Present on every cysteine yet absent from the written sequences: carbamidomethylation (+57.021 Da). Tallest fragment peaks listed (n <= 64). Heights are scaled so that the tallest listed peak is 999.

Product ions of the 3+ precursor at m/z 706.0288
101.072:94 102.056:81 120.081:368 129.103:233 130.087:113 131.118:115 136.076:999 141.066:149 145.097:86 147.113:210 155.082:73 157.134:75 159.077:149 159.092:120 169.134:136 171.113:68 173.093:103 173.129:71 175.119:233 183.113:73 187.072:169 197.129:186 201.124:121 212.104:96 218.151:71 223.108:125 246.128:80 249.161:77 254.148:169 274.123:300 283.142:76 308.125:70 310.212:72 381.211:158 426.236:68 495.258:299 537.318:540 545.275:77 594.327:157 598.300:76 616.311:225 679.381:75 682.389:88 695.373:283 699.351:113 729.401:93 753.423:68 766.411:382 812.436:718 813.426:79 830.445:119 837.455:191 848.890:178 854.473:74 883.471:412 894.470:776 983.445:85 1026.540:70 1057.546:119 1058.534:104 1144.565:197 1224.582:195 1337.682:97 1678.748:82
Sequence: LCLSAALTAASYGAATVNYAK [near certain]
Modified residues: only the fixed ones | Chemical formula: C93H150N24O30S | Intensity explained: 63% | Backbone bonds with an ion: 16 of 20 | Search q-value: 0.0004 | Protein's organism: Trypanosoma brucei | Neutral mass: 2115.065 Da | Order not shown by the fragments: L1-C2, L3-A5
Labelled peaks:
101.072 94 n/a
102.056 81 n/a
120.081 368 n/a
129.103 233 y(1)-18
130.087 113 y(1)-17
131.118 115 n/a
136.076 999 Y immonium
141.066 149 internal-SA-18
145.097 86 internal-TA-28
147.113 210 y(1)
155.082 73 internal-TA-18
157.134 75 n/a
159.077 149 internal-SA
159.092 120 n/a
169.134 136 n/a
171.113 68 n/a
173.093 103 internal-TA
173.129 71 n/a
175.119 233 n/a
183.113 73 n/a
187.072 169 n/a
197.129 186 n/a
201.124 121 y(2)-17
212.104 96 n/a
218.151 71 y(2)
223.108 125 n/a
246.128 80 a(2)
249.161 77 n/a
254.148 169 n/a
274.123 300 b(2)
283.142 76 n/a
308.125 70 internal-SYG
310.212 72 n/a
381.211 158 y(3)
426.236 68 n/a
495.258 299 y(4)
537.318 540 n/a
545.275 77 b(5)
594.327 157 y(5)
598.300 76 b(6)-18
616.311 225 b(6)
679.381 75 n/a
682.389 88 n/a
695.373 283 y(6)
699.351 113 n/a
729.401 93 b(7)
753.423 68 n/a
766.411 382 y(7)
812.436 718 b(8)-18
813.426 79 y(17)-17(2+)
830.445 119 b(8)
837.455 191 y(8)
848.890 178 n/a
854.473 74 n/a
883.471 412 b(9)-18
894.470 776 y(9)
983.445 85 n/a
1026.540 70 n/a
1057.546 119 y(10)
1058.534 104 n/a
1144.565 197 y(11)
1224.582 195 n/a
1337.682 97 n/a
1678.748 82 n/a

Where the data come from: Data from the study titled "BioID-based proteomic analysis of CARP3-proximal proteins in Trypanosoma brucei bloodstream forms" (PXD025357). The biological material was derived from Trypanosoma brucei. The sample: material: cells; time: bloodstream form. The sample was digested using trypsin. The instrument in this experiment was Q Exactive. The peak lists were processed by MaxQuant, which moves fragments of known charge to their 1+ m/z.